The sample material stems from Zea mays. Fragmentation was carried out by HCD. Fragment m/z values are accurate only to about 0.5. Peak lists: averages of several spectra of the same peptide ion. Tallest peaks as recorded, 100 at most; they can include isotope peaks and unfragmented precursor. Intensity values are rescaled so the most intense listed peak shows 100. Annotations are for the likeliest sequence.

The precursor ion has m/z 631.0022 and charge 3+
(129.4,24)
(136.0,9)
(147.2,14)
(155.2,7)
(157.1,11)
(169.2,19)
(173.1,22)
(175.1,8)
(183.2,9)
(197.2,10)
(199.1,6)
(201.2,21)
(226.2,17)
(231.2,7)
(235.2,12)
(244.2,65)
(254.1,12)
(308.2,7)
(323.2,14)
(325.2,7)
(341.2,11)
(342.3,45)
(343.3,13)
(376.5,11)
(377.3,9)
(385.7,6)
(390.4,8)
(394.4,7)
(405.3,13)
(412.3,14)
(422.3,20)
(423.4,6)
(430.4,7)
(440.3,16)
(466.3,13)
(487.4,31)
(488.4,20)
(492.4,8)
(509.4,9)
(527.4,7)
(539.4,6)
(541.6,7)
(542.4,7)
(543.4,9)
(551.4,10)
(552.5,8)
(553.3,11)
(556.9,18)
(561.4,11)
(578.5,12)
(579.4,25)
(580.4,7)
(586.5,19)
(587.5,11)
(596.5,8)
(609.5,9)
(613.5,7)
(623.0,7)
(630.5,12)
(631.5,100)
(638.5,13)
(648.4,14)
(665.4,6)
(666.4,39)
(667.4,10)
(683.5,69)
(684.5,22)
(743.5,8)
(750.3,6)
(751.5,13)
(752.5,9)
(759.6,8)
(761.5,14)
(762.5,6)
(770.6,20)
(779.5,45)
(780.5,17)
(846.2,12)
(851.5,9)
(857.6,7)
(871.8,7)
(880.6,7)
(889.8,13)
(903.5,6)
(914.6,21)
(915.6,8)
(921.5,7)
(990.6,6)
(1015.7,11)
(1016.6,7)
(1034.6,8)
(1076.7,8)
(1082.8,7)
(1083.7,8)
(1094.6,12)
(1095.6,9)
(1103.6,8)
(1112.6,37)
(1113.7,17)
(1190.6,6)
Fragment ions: 683.5 (y7), 244.2 (y2), 342.3 (y7++), 779.5 (b8), 666.4 (b7), 1112.6 (y12), 487.4 (y5), 173.1 (a2), 684.5 (y7 iso1), 914.6 (y10), 201.2 (b2), 770.6 (y8), 586.5 (y6), 556.9 (y12++), 226.2 (y2-H2O), 780.5 (b8 iso1), 1113.7 (y12 iso1), 761.5 (b8-H2O), 147.2 (y1), 343.3 (y3), 751.5 (a8), 889.8 (y19++), 846.2 (y18++), 561.4 (b12++), 1015.7 (y11), 667.4 (b7 iso1), 183.2 (b2-H2O), 915.6 (y10 iso1), 1034.6 (b11), 390.4 (b8++), 430.4 (y4), 613.5 (y13++), 857.6 (y9), 1190.6 (b13-H2O), 762.5 (b8-H2O iso1)
Possible peptides:
#1 LSSSPHGIPTGSSPVGSVPK [99%]
Mods: none; Backbone bonds with an ion: 15 of 19; Residues the ladder does not order: S3-G7